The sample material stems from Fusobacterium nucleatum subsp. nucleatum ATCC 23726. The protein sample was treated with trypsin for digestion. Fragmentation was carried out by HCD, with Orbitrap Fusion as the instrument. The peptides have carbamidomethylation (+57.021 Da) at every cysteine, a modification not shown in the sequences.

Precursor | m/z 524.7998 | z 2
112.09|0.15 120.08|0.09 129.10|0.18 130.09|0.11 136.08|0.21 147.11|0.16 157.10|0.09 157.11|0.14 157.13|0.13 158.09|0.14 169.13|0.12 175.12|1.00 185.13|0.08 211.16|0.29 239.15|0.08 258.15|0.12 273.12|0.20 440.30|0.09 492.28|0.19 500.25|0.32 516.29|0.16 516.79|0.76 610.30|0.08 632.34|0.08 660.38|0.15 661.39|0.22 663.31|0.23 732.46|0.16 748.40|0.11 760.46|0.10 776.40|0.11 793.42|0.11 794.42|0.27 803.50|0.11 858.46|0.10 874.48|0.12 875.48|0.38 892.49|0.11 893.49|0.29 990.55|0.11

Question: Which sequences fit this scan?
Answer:
* RVALYGVDR | 99%

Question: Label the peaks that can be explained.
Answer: 175.12 -> y1 | 793.42 -> y7 | 892.49 -> y8 | 440.30 -> b4 | 660.38 -> b6 | 874.48 -> b8 | 157.11 -> y1-H2O | 158.09 -> y1-NH3 | 273.12 -> y2-NH3 | 776.40 -> y7-NH3 | 239.15 -> b2-NH3 | 516.29 -> prec-NH3(2+) | 112.09 -> imm(R-NH3) | 136.08 -> imm(Y)